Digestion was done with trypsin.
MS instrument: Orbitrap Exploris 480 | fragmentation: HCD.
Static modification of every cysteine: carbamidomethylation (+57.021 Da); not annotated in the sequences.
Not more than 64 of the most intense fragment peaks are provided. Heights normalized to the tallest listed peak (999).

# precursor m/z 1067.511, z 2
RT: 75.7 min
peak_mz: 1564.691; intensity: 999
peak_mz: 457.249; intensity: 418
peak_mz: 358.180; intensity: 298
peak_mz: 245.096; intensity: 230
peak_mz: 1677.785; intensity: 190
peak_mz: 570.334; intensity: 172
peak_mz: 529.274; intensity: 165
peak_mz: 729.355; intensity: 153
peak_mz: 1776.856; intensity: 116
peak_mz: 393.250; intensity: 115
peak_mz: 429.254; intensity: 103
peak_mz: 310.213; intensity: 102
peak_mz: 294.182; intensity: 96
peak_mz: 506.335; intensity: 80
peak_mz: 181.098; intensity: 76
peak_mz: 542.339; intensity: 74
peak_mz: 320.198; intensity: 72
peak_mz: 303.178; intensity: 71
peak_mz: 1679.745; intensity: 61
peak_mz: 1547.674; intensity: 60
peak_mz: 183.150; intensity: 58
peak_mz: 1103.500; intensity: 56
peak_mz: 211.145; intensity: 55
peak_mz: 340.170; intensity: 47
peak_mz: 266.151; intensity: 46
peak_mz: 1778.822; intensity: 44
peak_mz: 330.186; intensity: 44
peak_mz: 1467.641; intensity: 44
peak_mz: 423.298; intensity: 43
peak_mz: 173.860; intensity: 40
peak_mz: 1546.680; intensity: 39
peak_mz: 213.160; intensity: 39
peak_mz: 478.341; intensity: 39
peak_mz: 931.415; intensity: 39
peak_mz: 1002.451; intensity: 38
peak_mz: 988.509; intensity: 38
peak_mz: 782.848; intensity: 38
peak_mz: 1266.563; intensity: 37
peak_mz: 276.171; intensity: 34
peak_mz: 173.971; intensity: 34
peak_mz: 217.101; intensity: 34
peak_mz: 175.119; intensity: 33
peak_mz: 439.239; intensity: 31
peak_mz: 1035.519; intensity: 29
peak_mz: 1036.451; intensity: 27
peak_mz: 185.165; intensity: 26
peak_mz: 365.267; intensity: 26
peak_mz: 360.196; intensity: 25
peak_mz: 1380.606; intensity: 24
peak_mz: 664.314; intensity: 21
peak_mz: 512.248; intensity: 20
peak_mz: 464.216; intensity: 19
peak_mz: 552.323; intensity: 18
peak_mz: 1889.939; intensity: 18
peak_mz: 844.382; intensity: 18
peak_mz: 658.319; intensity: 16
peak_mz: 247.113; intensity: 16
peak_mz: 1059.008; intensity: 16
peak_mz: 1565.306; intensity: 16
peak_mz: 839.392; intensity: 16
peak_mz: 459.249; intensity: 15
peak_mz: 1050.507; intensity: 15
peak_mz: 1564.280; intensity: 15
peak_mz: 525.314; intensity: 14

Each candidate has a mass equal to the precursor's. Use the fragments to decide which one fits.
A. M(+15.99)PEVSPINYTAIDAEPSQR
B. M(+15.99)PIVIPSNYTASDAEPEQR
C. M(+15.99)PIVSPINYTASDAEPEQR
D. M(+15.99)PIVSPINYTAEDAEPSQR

B fits best. Matching b and y ions: 4 for A, 22 for B, 18 for C and 14 for D.

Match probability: 0.99
Identified fragments:
  175.119 y(1)
  181.098 b(2)-CH4SO
  183.150 int. PI-CO
  185.165 int. IV-CO
  211.145 int. PI
  213.160 int. IV
  217.101 a(2)
  245.096 b(2)
  294.182 b(3)-CH4SO
  303.178 y(2)
  310.213 int. PIV
  330.186 a(3)
  340.170 b(3)-H2O
  358.180 b(3)
  393.250 b(4)-CH4SO
  423.298 int. PIVI
  429.254 a(4)
  439.239 b(4)-H2O
  457.249 b(4)
  506.335 b(5)-CH4SO
  512.248 y(4)-NH3
  529.274 y(4)
  542.339 a(5)
  552.323 b(5)-H2O
  570.334 b(5)
  658.319 y(5)
  729.355 y(6)
  782.848 y(14) 2+
  839.392 y(15) 2+
  844.382 y(7)
  931.415 y(8)
  1002.451 y(9)
  1035.519 p-CH4SO 2+
  1059.008 p-NH3 2+
  1103.500 y(10)
  1266.563 y(11)
  1380.606 y(12)
  1467.641 y(13)
  1546.680 y(14)-H2O
  1547.674 y(14)-NH3
  1564.691 y(14)
  1677.785 y(15)
  1776.856 y(16)
  1889.939 y(17)